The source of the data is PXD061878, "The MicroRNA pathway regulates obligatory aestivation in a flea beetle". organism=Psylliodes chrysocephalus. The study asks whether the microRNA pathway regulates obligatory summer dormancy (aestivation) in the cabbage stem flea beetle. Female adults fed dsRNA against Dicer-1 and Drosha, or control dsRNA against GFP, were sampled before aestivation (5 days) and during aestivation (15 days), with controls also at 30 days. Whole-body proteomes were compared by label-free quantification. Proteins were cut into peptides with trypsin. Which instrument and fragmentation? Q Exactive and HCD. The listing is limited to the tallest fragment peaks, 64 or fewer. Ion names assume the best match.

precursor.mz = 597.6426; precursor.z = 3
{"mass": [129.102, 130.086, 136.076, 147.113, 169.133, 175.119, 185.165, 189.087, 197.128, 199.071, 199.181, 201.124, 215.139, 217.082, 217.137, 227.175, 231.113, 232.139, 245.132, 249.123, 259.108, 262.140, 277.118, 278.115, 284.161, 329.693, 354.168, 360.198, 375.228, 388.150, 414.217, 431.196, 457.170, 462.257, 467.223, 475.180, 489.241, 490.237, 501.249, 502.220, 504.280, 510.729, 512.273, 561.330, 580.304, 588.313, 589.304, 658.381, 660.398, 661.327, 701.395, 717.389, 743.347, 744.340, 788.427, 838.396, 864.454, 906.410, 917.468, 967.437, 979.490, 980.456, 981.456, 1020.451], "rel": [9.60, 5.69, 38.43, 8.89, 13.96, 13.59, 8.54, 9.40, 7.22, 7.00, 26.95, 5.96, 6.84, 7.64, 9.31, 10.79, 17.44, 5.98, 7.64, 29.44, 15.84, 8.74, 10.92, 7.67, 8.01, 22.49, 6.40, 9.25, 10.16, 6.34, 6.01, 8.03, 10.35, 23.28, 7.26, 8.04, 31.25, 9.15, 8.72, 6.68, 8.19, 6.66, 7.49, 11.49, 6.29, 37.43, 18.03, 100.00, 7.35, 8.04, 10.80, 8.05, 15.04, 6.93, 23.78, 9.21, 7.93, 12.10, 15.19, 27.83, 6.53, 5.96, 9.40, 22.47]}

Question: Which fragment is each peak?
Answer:
147.113 y1 +K
262.140 y2 +D
375.228 y3 +L
462.257 y4 +S
561.330 y5 +V
658.381 y6 +P
329.693 y6 2+
414.217 b3 +LYH
743.347 b7
906.410 b8 +Y
1020.451 b9 +N
510.729 b9 2+
129.102 y1-H2O
130.086 y1-NH3
502.220 b9-NH3 2+
284.161 int(PVS)
512.273 int(PVSLD)
136.076 immonium Y

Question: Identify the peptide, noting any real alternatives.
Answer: LYHGTGNYNIPVSLDK - 99%

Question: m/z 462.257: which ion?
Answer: m/z: 462.257 | Ion: y4 | Description: the last 4 residues (SLDK), charge 1+

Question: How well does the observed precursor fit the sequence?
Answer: Calc. m/z 597.6406, error +3.4 ppm.

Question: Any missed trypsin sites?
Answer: Missed sites: 0.